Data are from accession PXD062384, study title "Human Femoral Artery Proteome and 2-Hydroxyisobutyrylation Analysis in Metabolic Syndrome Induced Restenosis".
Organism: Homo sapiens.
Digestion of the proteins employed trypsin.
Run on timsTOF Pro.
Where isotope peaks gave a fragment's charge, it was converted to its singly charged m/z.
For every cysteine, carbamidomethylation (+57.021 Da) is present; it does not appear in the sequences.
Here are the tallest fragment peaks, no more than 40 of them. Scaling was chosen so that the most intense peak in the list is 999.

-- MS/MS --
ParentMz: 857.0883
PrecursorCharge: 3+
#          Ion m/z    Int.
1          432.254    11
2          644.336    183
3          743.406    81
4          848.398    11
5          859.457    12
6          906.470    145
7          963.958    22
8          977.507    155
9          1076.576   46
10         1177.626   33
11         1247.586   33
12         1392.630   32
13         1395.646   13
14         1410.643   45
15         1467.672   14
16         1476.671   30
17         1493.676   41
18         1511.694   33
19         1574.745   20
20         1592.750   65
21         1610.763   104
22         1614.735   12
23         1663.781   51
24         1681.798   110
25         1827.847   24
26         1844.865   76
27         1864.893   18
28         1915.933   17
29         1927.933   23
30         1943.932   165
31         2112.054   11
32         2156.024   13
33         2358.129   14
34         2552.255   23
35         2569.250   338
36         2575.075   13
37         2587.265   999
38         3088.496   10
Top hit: KT[-18.0106]HIQDNHDGTYTVAYVPDVTGR, 0.15; KTHIQDNHDGTYT[-18.0106]VAYVPDVTGR, 0.10; KTHIQD[-18.0106]NHDGTYTVAYVPDVTGR, 0.10
Assignments for the leading candidate: 2569.25 -> prec | 644.34 -> y6 | 977.51 -> y9 | 906.47 -> y8 | 743.41 -> y7 | 1592.75 -> b14 | 1663.78 -> b15 | 1076.58 -> y10 | 1493.68 -> b13 | 1177.63 -> y11 | 1392.63 -> b12 | 1476.67 -> b13-NH3 | 1574.75 -> b14-H2O | 1864.89 -> y17 | 2358.13 -> y21 | 432.25 -> y4